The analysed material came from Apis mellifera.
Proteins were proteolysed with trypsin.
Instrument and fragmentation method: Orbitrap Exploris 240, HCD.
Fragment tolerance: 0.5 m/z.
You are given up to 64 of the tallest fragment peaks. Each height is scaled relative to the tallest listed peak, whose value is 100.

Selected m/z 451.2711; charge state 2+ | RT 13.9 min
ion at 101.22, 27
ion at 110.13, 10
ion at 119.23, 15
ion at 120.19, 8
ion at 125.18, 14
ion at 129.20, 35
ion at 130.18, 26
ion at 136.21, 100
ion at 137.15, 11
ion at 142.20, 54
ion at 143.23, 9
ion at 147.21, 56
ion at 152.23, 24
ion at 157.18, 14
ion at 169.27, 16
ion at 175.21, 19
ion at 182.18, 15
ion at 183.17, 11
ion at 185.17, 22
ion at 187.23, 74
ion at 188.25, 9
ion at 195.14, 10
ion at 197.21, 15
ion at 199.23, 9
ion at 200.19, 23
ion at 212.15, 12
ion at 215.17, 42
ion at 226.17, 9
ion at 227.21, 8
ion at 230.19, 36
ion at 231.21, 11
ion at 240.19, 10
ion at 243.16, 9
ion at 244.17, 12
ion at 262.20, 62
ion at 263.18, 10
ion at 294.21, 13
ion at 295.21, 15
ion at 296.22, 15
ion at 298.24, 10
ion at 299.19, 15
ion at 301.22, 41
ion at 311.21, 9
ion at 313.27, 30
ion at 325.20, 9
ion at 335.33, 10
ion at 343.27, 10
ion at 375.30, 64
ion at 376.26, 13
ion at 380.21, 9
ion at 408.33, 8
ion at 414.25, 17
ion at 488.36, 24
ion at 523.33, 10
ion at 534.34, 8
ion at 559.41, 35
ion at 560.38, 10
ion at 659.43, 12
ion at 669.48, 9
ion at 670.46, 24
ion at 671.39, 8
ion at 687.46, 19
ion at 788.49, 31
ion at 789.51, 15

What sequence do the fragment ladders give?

The precursor ion (m/z 451.2711, charge 2+) has a neutral mass of 900.528 Da.

y fragments, read from the C-terminus, starting with one water and one proton (19.018):
y1 147.21: +128.19 = K/Q
y2 262.20: +114.99 = D
y3 375.30: +113.10 = L/I
y4 488.36: +113.06 = L/I
y5 559.41: +71.05 = A
y6 687.46: +128.05 = K/Q
y7 788.49: +101.03 = T
What is left from the last y ion to MH+: 113.04 = L/I

With a proton (1.007) as the starting point, the b ladder from the N-terminus reads:
b2 215.17: +214.16 = a gap, perhaps D + V, or L/I + T
b3 343.27: +128.10 = K/Q
b4 414.25: +70.98 = A

The peptide matched here is LTQAILDK; its mass is calculated as 900.528 Da. The masses do not tell L from I or K from Q, so that choice is not read from the ladders.

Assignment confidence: 0.99
Peaks accounted for: 187.23 -> a2, 375.30 -> y3, 262.20 -> y2, 147.21 -> y1, 215.17 -> b2, 129.20 -> y1-H2O, 559.41 -> y5, 788.49 -> y7, 670.46 -> y6-NH3, 488.36 -> y4, 687.46 -> y6, 414.25 -> b4, 789.51 -> y7+i, 197.21 -> b2-H2O, 376.26 -> y3+i, 244.17 -> y2-H2O, 560.38 -> y5+i, 343.27 -> b3, 669.48 -> y6-H2O, 325.20 -> b3-H2O, 671.39 -> y6-NH3+i